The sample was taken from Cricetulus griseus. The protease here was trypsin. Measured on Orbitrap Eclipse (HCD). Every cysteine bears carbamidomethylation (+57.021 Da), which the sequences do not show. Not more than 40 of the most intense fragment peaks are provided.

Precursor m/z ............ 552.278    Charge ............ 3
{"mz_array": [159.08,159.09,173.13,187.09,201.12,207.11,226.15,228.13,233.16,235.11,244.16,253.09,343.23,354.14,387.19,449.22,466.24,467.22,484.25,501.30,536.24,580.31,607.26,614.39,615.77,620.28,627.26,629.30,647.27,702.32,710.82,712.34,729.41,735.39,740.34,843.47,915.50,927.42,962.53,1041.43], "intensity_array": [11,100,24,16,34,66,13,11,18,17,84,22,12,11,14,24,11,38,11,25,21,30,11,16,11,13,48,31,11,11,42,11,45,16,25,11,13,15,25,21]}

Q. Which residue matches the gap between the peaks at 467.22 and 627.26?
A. A residue mass of 160.03, that of cysteine (C) with carbamidomethylation, matches the observed gap of 160.04.

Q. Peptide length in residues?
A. 14 residues long.

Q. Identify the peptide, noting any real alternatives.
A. DHTICLWDISAVPK
P(correct): 0.99
Other possibilities: none close

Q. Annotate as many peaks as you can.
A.
- int. SA, 159.08
- immonium W, 159.09
- int. IS-CO, 173.13
- int. IS, 201.12
- y2-H2O, 226.15
- y2, 244.16
- b2, 253.09
- y3, 343.23
- b3, 354.14
- int. DISA, 387.19
- b4-H2O, 449.22
- b4, 467.22
- y5, 501.30
- y6, 614.39
- b5, 627.26
- a6, 712.34
- y7, 729.41
- b6, 740.34
- y8, 915.50
- b8, 1041.43

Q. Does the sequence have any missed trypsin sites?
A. The peptide contains none.

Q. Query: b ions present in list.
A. b2, b3, b4, b5, b6 and b8.

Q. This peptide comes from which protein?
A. Histone-binding protein RBBP4 (I79_006900, G3H937), residues 312 to 325 (not unique: other genes encoding it, 1).